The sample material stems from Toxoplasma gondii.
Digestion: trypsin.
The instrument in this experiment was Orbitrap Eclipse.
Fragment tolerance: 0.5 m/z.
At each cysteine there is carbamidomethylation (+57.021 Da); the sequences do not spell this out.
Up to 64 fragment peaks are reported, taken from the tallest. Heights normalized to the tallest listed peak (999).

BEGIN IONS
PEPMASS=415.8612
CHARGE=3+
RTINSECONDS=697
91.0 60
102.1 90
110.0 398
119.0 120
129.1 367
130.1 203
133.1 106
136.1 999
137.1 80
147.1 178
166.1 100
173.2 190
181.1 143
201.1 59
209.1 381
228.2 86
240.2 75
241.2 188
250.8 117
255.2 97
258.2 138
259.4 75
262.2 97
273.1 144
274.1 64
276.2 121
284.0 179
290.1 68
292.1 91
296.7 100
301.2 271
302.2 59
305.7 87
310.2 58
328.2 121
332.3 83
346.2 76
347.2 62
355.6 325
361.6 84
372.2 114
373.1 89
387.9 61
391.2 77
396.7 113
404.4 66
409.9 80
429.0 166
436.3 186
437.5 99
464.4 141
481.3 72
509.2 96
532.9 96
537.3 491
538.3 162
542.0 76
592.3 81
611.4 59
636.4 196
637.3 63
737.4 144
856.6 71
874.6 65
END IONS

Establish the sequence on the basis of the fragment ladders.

For the precursor at m/z 415.8612 in charge state 3+, the neutral mass is 1244.562 Da.

The y-ion series, read from the C-terminus, with a start of 19.018 (water plus a proton):
y1 147.1: +128.1 = K/Q
y2 276.2: +129.1 = E
y3 436.3: +160.1 = C(+57.02)
y4 537.3: +101.0 = T
y5 636.4: +99.1 = V
y6 737.4: +101.0 = T
y7 874.6: +137.2 = H
Last y ion to MH+: 371.0 = an unassigned stretch

The b-ion series, read from the N-terminus, with a start of 1.007 (one proton):
b2 301.2: +300.2 = a gap, perhaps H + Y, or N + W
b3 372.2: +71.0 = A
b4 509.2: +137.0 = H

Together the steps give <gap 300.2>AHTVTCE(K/Q), with each open stretch written as its mass.

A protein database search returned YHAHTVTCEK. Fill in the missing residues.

- YH: calculated 300.122, observed 300.2
Whole peptide: calculated 1244.561 Da, measured 1244.562.

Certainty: 99%
Assignments: Imm-H at 110.0, y1-H2O at 129.1, Imm-Y at 136.1, y1 at 147.1, b4^2+ at 255.2, y2-H2O at 258.2, a2 at 273.1, y2 at 276.2, b5-H2O^2+ at 296.7, b2 at 301.2, b5^2+ at 305.7, b6^2+ at 355.6, b3 at 372.2, parent-H2O^3+ at 409.9, y7-H2O^2+ at 429.0, y3 at 436.3, a4 at 481.3, b4 at 509.2, y4 at 537.3, y4 13C at 538.3, b5-H2O at 592.3, y5 at 636.4, y5 13C at 637.3, y6 at 737.4, y7-H2O at 856.6, y7 at 874.6